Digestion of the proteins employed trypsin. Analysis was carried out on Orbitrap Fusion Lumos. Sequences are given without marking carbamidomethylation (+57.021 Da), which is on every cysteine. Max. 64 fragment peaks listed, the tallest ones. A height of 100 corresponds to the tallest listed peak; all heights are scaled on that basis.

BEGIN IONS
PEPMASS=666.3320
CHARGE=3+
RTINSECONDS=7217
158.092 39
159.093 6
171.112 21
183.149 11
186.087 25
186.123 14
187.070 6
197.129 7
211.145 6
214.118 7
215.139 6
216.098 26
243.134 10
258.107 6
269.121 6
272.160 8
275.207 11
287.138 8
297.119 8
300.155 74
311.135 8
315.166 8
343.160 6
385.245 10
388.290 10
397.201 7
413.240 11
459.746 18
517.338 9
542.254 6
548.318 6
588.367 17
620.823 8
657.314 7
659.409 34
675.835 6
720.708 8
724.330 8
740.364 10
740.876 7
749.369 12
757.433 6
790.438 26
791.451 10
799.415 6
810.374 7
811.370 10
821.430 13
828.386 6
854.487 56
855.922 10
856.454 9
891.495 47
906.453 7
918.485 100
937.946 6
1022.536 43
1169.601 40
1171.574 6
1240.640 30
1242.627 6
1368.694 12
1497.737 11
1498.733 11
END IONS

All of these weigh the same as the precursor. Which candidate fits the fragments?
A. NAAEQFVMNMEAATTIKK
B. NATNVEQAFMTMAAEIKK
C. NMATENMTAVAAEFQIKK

B, NATNVEQAFMTMAAEIKK. Matched b and y ion counts: 4 for A, 19 for B and 2 for C.

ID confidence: near certain, 99%
Interpreted peaks: y8+ 891.495; y9+ 1022.536; y10+ 1169.601; a2+ 158.092; y6+ 659.409; y11+ 1240.640; y7+ 790.438; internal TN 216.098; b2+ 186.087; y5+ 588.367; internal NV-CO 186.123; y13++ 749.369; y12+ 1368.694; y13+ isotope 1498.733; y2+ 275.207; y13+ 1497.737; internal EI 243.134; y3+ 388.290; b8-NH3+ 811.370; y15++ 855.922; y13-H2O++ 740.364; y4+ 517.338; internal TNV 315.166; b3+ 287.138; y11++ 620.823; b8-H2O+ 810.374; y13-NH3++ 740.876; y16++ 906.453; internal NV 214.118; internal EQ 258.107; b8+ 828.386; b3-H2O+ 269.121; internal EI-CO 215.139; a2+ isotope 159.093; internal NVE 343.160